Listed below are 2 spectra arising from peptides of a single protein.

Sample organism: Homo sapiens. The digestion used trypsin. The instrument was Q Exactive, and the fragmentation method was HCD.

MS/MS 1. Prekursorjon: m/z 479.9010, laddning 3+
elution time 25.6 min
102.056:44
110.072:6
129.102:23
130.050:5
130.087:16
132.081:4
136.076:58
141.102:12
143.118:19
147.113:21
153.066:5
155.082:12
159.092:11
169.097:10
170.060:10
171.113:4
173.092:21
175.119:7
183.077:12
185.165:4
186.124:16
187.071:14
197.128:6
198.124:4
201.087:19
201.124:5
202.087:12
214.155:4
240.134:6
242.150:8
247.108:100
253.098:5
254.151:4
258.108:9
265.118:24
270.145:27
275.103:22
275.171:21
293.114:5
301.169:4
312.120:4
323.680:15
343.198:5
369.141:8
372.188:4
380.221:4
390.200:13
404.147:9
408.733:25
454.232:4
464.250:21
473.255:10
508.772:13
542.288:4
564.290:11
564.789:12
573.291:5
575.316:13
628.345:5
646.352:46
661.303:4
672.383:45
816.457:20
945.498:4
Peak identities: 102.056 (a1) | 129.102 (y1-H2O) | 130.087 (y1-NH3) | 136.076 (imm. Y) | 143.118 (internal-GI-CO) | 147.113 (y1) | 171.113 (internal-GI) | 173.092 (internal-EA-CO) | 183.077 (internal-EA-H2O) | 187.071 (internal-EG) | 201.087 (internal-EA) | 201.124 (y2-NH3) | 242.150 (internal-GIA) | 258.108 (internal-AEG) | 265.118 (a2) | 275.103 (b2-H2O) | 275.171 (y3) | 293.114 (b2) | 323.680 (y6 2+) | 372.188 (y4-H2O) | 380.221 (y7 2+) | 390.200 (y4) | 404.147 (b3-H2O) | 408.733 (y8 2+) | 464.250 (y9-H2O 2+) | 473.255 (y9 2+) | 508.772 (y10 2+) | 564.290 (y11-H2O 2+) | 564.789 (y11-H2O 2+ isotope) | 573.291 (y11 2+) | 575.316 (y5) | 628.345 (y6-H2O) | 646.352 (y6) | 816.457 (y8) | 945.498 (y9)
Interpretation: EYEAEGIAK[Carbamidomethyl]DGAK [0.90]

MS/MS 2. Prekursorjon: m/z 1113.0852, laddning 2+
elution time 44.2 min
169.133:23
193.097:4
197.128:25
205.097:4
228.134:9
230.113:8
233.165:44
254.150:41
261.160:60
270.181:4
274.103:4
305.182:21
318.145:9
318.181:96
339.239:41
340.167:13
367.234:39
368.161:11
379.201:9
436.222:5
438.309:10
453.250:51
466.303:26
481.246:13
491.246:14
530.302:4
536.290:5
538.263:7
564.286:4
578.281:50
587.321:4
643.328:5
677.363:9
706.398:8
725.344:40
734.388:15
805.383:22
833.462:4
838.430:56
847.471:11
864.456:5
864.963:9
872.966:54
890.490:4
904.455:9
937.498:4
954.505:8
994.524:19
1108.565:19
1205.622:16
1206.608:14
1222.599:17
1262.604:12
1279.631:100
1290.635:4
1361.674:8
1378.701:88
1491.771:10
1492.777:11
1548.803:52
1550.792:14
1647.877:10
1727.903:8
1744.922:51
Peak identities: 169.133 (internal-PV-CO) | 197.128 (internal-PV) | 205.097 (internal-FG) | 233.165 (a2) | 254.150 (internal-PVG) | 261.160 (b2) | 270.181 (internal-VGI) | 274.103 (internal-SE[Carbamidomethyl]) | 305.182 (y3) | 318.145 (internal-GYP) | 318.181 (b3) | 367.234 (internal-PVGI) | 368.161 (internal-FGY) | 453.250 (a4) | 466.303 (internal-PVGIV) | 481.246 (b4) | 491.246 (y4) | 578.281 (y5) | 677.363 (b6) | 725.344 (y6) | 734.388 (b7) | 838.430 (y7) | 847.471 (b8) | 864.456 (y17-NH3 2+) | 864.963 (y17-NH3 2+ isotope) | 872.966 (y17 2+) | 937.498 (y8) | 954.505 (y18 2+) | 994.524 (y9) | 1108.565 (y10) | 1222.599 (y11) | 1262.604 (y12-NH3) | 1279.631 (y12) | 1361.674 (y13-NH3) | 1378.701 (y13) | 1491.771 (y14) | 1492.777 (y14 isotope) | 1548.803 (y15) | 1647.877 (b16) | 1727.903 (y17-NH3) | 1744.922 (y17)
Interpretation: IFGYPVGIVGNNGVLFSE[Carbamidomethyl]SAK [0.90]

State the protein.
Methylcrotonoyl-CoA carboxylase beta chain, mitochondrial (MCCC2, Q9HCC0).

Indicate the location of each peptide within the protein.
IFGYPVGIVGNNGVLFSESAK (362-382), EYEAEGIAKDGAK (412-424).

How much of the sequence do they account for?
34 of 563 residues (6%).